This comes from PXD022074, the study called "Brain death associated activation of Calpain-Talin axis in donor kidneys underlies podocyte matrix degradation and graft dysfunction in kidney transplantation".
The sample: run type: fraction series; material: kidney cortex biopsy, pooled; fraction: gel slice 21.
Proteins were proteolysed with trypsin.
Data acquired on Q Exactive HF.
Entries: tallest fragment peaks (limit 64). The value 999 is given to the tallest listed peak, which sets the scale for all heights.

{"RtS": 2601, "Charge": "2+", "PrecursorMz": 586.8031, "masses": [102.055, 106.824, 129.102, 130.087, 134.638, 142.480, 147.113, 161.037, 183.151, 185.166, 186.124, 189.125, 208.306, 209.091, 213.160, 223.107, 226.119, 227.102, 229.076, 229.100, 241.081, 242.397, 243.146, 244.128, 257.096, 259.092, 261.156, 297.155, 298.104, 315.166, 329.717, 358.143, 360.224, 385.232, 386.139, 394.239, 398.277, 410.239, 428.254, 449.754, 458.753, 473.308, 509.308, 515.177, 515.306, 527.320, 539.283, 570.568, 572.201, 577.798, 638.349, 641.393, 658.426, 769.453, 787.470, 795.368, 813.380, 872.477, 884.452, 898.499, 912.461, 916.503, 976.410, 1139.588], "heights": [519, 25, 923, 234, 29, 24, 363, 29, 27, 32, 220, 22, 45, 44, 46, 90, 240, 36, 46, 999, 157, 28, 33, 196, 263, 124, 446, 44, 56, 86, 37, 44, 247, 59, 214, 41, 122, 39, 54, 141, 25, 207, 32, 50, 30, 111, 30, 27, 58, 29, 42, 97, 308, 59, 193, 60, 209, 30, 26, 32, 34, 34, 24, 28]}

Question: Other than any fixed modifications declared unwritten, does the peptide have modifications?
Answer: Yes. Modification list: cyclised carbamidomethylation on C1.

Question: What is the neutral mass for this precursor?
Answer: 1171.592 Da, calculated as (m/z − 1.00728) × 2.

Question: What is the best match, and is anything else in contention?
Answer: C(pyrocam)LEEGKLVNK - highly likely, 90%

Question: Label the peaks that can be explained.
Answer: 102.055 (Imm-E), 129.102 (y1-H2O), 130.087 (y1-NH3), 147.113 (y1), 185.166 (internal LV-CO), 186.124 (internal GK), 213.160 (internal LV), 229.100 (a2), 241.081 (internal EE-H2O), 243.146 (y2-H2O), 244.128 (y2-NH3), 257.096 (b2), 259.092 (internal EE), 261.156 (y2), 297.155 (internal EGK-H2O), 315.166 (internal EGK), 329.717 (y6(2+)), 358.143 (a3), 360.224 (y3), 385.232 (y7-H2O(2+)), 386.139 (b3), 394.239 (y7(2+)), 398.277 (internal GKLV), 428.254 (internal EGKL), 449.754 (y8-H2O(2+)), 458.753 (y8(2+)), 473.308 (y4), 515.177 (b4), 515.306 (y9(2+)), 572.201 (b5), 577.798 (prec-H2O(2+)), 641.393 (y6-NH3), 658.426 (y6), 769.453 (y7-H2O), 787.470 (y7), 795.368 (b7-H2O), 813.380 (b7), 884.452 (a8), 898.499 (y8-H2O), 912.461 (b8), 916.503 (y8)

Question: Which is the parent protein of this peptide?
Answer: NADH dehydrogenase [ubiquinone] 1 alpha subcomplex subunit 8 (NDUFA8, P51970), residues 56 to 65.

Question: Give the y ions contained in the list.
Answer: y1, y2, y3, y4, y6, y7, y8 and y9.

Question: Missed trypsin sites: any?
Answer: 1 missed, following K6.

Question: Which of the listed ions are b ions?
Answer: b2, b3, b4, b5, b7 and b8.